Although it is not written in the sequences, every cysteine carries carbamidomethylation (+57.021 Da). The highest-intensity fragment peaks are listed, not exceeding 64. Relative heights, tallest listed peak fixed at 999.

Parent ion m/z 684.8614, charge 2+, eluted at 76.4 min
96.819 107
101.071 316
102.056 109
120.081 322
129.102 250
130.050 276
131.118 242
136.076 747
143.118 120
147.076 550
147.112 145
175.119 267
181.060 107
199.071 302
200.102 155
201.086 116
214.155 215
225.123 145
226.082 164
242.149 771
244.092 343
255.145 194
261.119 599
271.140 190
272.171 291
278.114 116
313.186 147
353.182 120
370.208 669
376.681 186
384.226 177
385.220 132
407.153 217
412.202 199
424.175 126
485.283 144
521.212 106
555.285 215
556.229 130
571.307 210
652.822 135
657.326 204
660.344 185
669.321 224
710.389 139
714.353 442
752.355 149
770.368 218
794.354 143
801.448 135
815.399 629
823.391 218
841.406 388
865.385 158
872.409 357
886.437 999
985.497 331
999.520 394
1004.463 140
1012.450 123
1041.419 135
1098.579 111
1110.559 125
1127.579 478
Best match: LQQIATGGN[Deamidated]VNPR 95%
Mods: deamidation on N9 | Molecular formula: C57H97N19O20 | Error: -5.5 ppm | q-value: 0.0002 | Stretches of unproven order: L1-Q2, G8-N9, V10-N11
Fragment ions:
* 175.119 = y1
* 272.171 = y2
* 485.283 = y4
* 657.326 = y6
* 714.353 = y7
* 815.399 = y8
* 886.437 = y9
* 999.520 = y10
* 1127.579 = y11
* 242.149 = b2
* 370.208 = b3
* 255.145 = y2-NH3
* 1110.559 = y11-NH3
* 555.285 = y11-H2O++
* 225.123 = b2-NH3
* 353.182 = b3-NH3
* 214.155 = a2
* 313.186 = QIA internal
* 101.071 = immonium Q

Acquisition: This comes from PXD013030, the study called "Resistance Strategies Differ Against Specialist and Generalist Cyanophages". Experimental condition: organism: Synechococcus; treatment: cyanophage infection. Digest: trypsin. Acquired on Q Exactive with HCD.